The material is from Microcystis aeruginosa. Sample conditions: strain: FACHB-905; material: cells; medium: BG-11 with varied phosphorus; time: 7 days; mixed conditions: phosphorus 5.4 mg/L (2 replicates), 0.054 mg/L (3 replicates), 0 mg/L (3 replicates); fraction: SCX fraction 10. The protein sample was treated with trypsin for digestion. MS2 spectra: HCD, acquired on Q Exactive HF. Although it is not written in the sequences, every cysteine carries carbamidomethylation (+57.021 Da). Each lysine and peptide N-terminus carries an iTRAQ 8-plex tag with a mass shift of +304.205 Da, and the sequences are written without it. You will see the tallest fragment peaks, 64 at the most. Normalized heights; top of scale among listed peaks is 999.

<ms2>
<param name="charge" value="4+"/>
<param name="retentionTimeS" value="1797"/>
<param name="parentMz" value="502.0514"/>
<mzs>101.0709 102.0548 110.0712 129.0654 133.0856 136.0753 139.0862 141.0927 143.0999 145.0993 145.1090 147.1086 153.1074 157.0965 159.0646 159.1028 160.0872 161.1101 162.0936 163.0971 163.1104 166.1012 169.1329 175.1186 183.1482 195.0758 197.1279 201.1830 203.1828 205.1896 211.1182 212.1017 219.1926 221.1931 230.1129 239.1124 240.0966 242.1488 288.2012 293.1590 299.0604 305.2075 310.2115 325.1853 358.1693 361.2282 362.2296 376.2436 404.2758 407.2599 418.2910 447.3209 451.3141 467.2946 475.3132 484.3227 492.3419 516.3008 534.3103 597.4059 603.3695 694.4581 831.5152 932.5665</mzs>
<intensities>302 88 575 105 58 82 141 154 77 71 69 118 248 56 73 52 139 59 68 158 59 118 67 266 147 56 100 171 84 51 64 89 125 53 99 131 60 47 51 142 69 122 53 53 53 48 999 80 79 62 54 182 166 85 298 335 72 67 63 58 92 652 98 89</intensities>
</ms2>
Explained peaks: 175.1186: y1, 288.2012: y2, 484.3227: y4, 597.4059: y5, 694.4581: y6, 831.5152: y7, 932.5665: y8, 362.2296: b1, 475.3132: b2, 603.3695: b3, 467.2946: y4-NH3, 447.3209: a2, 169.1329: PV-CO internal, 197.1279: PV internal, 211.1182: TH-CO internal, 212.1017: QT-H2O internal, 230.1129: QT internal, 239.1124: TH internal, 242.1488: LQ internal, 310.2115: LPV internal, 358.1693: QTQ internal, 407.2599: PLPV internal, 101.0709: Imm-Q, 110.0712: Imm-H
Peptide: GLQTQQLTHPLPVLR (near certain)
Modified residues: only the fixed ones
Monoisotopic mass: 2004.1787 Da
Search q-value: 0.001
From protein: Putative peptidase (MAE_33870, B0JMC4)
Location: 244-258
Species: Microcystis aeruginosa